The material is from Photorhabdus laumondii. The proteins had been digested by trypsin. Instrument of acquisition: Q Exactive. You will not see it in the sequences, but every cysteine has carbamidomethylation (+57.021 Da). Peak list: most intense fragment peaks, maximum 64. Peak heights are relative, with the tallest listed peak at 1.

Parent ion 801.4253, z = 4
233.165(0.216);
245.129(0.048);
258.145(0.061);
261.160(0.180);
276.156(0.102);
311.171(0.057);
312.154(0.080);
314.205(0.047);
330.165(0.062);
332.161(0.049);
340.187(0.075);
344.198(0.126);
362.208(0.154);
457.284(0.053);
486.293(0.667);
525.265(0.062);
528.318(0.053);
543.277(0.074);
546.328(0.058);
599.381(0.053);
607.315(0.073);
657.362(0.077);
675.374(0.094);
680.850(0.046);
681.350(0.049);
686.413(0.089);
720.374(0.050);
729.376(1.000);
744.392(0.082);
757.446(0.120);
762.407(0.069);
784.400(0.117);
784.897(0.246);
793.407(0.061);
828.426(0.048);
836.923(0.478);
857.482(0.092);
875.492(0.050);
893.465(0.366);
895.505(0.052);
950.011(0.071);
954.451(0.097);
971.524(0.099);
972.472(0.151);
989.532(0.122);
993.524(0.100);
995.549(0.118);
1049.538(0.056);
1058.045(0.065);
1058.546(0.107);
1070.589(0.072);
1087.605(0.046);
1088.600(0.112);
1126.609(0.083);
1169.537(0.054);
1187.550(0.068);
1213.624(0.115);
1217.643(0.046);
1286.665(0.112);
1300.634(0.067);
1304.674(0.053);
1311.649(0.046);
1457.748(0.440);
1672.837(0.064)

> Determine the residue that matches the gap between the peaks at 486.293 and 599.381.
A difference of 113.088 is observed; it matches leucine or isoleucine (L/I), residue mass 113.084.

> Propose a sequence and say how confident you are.
LFTLAESLGGVESLISQPFSMTHASIPLEK
Match probability: 0.99

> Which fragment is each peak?
a2: 233.165
PF internal: 245.129
y2-H2O: 258.145
b2: 261.160
y2: 276.156
ESL-H2O internal: 312.154
SLI internal: 314.205
ESL internal: 330.165
PFS internal: 332.161
PLE internal: 340.187
b3-H2O: 344.198
b3: 362.208
b4-H2O: 457.284
y4: 486.293
b5-H2O: 528.318
b5: 546.328
y5: 599.381
y11(2+): 607.315
b6-H2O: 657.362
b6: 675.374
y12(2+): 680.850
y12(2+) iso1: 681.350
y6: 686.413
y13-H2O(2+): 720.374
y13(2+): 729.376
b7-H2O: 744.392
y7: 757.446
b7: 762.407
y14-H2O(2+): 784.400
y14-NH3(2+): 784.897
y14(2+): 793.407
y15(2+): 836.923
b8-H2O: 857.482
b8: 875.492
y16(2+): 893.465
y17(2+): 950.011
b10-H2O: 971.524
b10: 989.532
y18(2+): 993.524
y9: 995.549
y19-NH3(2+): 1049.538
y19(2+): 1058.045
y19(2+) iso1: 1058.546
b11-H2O: 1070.589
b11: 1088.600
y11: 1213.624
b12: 1217.643
b13-H2O: 1286.665
b13: 1304.674
y13: 1457.748
y15: 1672.837

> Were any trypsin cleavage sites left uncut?
Zero missed sites.